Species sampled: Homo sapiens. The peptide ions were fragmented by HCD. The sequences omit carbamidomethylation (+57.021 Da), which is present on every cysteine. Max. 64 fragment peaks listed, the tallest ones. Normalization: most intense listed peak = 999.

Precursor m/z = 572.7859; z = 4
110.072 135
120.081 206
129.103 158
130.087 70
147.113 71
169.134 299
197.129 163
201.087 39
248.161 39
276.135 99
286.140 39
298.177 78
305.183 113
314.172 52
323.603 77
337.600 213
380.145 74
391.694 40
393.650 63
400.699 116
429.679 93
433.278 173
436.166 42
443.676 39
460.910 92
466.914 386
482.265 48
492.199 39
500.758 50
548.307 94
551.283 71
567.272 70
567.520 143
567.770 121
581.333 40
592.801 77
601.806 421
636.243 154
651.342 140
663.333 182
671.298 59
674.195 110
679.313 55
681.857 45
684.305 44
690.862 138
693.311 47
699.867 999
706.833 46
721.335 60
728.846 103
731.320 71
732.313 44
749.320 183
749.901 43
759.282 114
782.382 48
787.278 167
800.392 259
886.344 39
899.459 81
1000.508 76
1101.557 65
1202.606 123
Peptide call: (+42.01)-CFQAEIVPVTTTVHDDKGTK
Estimated probability: 0.99
Other candidates: nothing close
Mods: acetylation on the N-terminus
Taxon: Homo sapiens
Ions assigned:
ion	m/z
y1	147.113
y2	248.161
y3	305.183
y4	433.278
y5	548.307
y6	663.333
y7	800.392
y7²⁺	400.699
y8	899.459
y9	1000.508
y9²⁺	500.758
y10	1101.557
y10²⁺	551.283
y11	1202.606
y11²⁺	601.806
y12²⁺	651.342
y13²⁺	699.867
y13³⁺	466.914
y1-H2O	129.103
y1-NH3	130.087
y7-H2O	782.382
y7-H2O²⁺	391.694
y11-H2O²⁺	592.801
y13-H2O²⁺	690.862
internal VP-CO	169.134
internal VP	197.129
internal AE	201.087
internal FQ	276.135
internal PVT	298.177
internal AEI	314.172
H immonium	110.072
F immonium	120.081